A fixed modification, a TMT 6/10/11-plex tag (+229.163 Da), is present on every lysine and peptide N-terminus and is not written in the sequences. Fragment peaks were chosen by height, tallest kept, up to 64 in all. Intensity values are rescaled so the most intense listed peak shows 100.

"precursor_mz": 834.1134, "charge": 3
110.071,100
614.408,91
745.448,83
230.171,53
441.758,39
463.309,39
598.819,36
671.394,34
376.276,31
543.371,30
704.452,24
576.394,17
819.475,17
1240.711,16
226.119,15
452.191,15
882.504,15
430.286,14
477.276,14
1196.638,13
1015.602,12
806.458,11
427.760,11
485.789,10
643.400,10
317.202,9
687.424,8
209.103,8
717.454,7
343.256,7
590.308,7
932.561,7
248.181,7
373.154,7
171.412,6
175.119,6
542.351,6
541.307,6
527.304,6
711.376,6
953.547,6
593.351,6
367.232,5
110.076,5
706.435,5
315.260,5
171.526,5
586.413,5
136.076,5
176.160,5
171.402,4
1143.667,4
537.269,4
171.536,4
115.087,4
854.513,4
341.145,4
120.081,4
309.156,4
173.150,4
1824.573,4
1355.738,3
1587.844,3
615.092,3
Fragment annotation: 376.276 y1 +K | 463.309 y2 +S | 576.394 y3 +L | 704.452 y4 +Q | 819.475 y5 +D | 932.561 y6 +L | 317.202 b1 +S | 430.286 b2 +I | 543.371 b3 +L | 614.408 b4 +A | 745.448 b5 +M | 882.504 b6 +H | 441.758 b6^2 | 953.547 b7 +A | 477.276 b7^2 | 541.307 b8^2 +Q | 1196.638 b9 +D | 598.819 b9^2 | 711.376 b11^2 +PQ | 687.424 y4-NH3 | 1015.602 y7-CH4SO | 1240.711 y9-CH4SO | 1355.738 y10-CH4SO | 590.308 b9-NH3^2 | 586.413 a4 | 717.454 a5 | 854.513 a6 | 209.103 int(HA) | 226.119 int(PQ) | 341.145 int(QDP) | 373.154 int(PQM(+15.99)) | 452.191 int(HAQD) | 110.071 immonium H | 230.171 cleaved tag
Call: SILAMHAQDPQM(+15.99)LDQLSK - secure
PTMs: oxidation on M12
Calculated mass: 2499.3231 Da
Intensity explained: 79%
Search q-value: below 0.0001
Protein: LIM domain-binding protein 1 (LDB1, Q86U70)
Species: Homo sapiens
Measured neutral mass: 2499.318 Da

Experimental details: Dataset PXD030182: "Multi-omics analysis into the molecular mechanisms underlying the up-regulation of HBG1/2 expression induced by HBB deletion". The sample was obtained from Homo sapiens. Conditions of this sample: strain: HUDEP2; material: cells; mixed conditions: wild type and HBB knockout. Digest: trypsin. The measurements used LTQ Orbitrap as the mass spectrometer and HCD for fragmentation.